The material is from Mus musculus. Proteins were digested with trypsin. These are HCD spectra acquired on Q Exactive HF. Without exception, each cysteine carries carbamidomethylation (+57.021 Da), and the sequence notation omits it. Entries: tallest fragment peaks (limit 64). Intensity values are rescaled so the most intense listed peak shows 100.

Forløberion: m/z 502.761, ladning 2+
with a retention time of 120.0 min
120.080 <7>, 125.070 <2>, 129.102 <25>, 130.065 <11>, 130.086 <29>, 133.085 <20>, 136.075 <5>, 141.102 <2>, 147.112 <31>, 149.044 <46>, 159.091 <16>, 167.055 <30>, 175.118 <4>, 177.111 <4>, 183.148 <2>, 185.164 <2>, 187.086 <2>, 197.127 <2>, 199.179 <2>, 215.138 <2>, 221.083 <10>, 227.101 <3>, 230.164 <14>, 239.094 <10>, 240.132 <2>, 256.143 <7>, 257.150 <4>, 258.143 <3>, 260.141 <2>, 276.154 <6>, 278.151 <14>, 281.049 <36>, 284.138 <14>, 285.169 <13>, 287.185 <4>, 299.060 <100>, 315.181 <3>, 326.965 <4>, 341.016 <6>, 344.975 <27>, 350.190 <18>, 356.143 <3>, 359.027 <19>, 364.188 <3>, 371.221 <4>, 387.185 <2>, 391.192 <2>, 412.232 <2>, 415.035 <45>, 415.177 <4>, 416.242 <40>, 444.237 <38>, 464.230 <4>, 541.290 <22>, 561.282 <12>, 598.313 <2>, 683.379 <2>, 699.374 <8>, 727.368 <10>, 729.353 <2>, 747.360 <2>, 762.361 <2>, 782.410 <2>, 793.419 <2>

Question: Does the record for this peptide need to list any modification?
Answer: Negative.

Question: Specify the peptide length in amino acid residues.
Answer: Length: 8 residues.

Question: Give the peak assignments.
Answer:
147.112  y1 +K
278.151  y2 +M
464.230  y3 +W
561.282  y4 +P
444.237  b4
541.290  b5 +P
727.368  b6 +W
364.188  b6^2
129.102  y1-H2O
130.086  y1-NH3
260.141  y2-H2O
699.374  a6
415.177  int PWM
159.091  immonium W

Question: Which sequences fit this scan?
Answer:
* KSDLPWMK | 90%

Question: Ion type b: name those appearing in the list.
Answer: b4, b5 and b6.